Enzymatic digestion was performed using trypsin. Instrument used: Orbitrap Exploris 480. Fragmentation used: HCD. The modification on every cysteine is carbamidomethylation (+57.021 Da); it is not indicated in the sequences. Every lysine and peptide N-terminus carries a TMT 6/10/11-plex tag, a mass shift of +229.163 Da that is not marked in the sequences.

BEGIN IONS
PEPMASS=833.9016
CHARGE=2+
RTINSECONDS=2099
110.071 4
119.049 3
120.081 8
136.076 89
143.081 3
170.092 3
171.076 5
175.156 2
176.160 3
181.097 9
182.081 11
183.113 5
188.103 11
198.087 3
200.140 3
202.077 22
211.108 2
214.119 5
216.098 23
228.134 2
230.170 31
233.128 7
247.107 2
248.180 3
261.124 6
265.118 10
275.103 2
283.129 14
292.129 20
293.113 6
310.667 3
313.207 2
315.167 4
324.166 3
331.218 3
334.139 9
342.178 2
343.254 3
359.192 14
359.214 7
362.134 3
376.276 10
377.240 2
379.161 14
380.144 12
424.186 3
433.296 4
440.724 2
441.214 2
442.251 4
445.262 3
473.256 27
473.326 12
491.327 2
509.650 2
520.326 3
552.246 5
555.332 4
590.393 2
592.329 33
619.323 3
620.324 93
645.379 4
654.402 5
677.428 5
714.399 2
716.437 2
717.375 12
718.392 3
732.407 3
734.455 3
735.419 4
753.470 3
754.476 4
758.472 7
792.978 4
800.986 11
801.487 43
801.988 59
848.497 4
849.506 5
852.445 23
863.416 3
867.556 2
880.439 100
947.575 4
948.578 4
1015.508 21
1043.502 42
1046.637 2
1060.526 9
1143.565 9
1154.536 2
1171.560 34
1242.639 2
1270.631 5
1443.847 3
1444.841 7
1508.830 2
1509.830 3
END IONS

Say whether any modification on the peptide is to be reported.
Negative.

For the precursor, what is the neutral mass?
1665.789 Da, found by subtracting 1.00728 from the m/z and multiplying the difference by 2.

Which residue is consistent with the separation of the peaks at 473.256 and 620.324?
Gap: 147.068 | Match: phenylalanine (F) | Residue mass: 147.068

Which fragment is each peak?
182.081 y1 +Y | 283.129 y2 +T | 359.214 b1 +E | 473.256 b2 +N | 620.324 b3 +F | 717.375 b4 +P | 880.439 b5 +Y | 1043.502 b6 +Y | 1171.560 b7 +Q | 1270.631 b8 +V | 265.118 y2-H2O | 379.161 y3-H2O | 380.144 y3-NH3 | 863.416 b5-NH3 | 1154.536 b7-NH3 | 331.218 a1 | 445.262 a2 | 592.329 a3 | 852.445 a5 | 1015.508 a6 | 1143.565 a7 | 1242.639 a8 | 188.103 int. NT-CO | 198.087 int. NT-H2O | 200.140 int. QV-CO | 214.119 int. VN | 216.098 int. NT | 228.134 int. QV | 233.128 int. PY-CO | 261.124 int. PY | 292.129 int. YQ | 315.167 int. VNT | 342.178 int. QVN | 424.186 int. PYY | 552.246 int. PYYQ | 120.081 F immonium | 136.076 Y immonium | 230.170 intact tag

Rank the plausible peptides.
ENFPYYQVNTY
Certainty: secure

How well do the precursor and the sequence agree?
Error +0.5 ppm vs. calculated m/z 833.9012.

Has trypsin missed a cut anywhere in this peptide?
No missed cleavages.

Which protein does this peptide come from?
WG repeat-containing protein (EU348_03120, A0A411DIK7, Chryseobacterium indologenes), residues 248 to 258.

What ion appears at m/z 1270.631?
Ion b8 is the peak at m/z 1270.631: the first 8 residues (ENFPYYQV), charge 1+.